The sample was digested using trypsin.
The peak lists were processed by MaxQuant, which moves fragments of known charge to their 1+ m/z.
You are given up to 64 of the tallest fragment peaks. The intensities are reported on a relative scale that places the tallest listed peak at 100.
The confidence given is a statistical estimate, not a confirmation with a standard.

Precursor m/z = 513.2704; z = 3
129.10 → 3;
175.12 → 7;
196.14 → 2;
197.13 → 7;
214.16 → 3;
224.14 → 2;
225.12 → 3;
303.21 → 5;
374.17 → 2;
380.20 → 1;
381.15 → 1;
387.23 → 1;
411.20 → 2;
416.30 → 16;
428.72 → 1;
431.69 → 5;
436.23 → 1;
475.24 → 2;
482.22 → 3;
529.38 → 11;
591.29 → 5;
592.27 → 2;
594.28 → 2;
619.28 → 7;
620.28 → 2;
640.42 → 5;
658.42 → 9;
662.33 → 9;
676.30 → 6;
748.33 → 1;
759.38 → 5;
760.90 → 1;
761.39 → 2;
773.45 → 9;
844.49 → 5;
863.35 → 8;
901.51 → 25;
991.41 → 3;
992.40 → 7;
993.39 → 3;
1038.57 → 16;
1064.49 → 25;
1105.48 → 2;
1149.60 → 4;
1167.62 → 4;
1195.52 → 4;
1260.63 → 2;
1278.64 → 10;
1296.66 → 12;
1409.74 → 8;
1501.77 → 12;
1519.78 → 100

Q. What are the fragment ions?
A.
  175.12 y1
  303.21 y2
  416.30 y3
  529.38 y4
  658.42 y5
  773.45 y6
  387.23 y6++
  844.49 y7
  901.51 y8
  1038.57 y9
  1167.62 y10
  1296.66 y11
  1409.74 y12
  640.42 y5-H2O
  1149.60 y10-H2O
  1278.64 y11-H2O
  224.14 b2-H2O
  225.12 b2-NH3
  482.22 b4-H2O
  619.28 b5-H2O
  676.30 b6-H2O
  748.33 b7-NH3
  374.17 b7-H2O++
  863.35 b8-NH3
  431.69 b8-H2O++
  991.41 b9-H2O
  992.40 b9-NH3
  1105.48 b10-NH3
  214.16 a2
  381.15 HGAD internal

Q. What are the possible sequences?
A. QLEEHGADELLKR (confidence 0.99)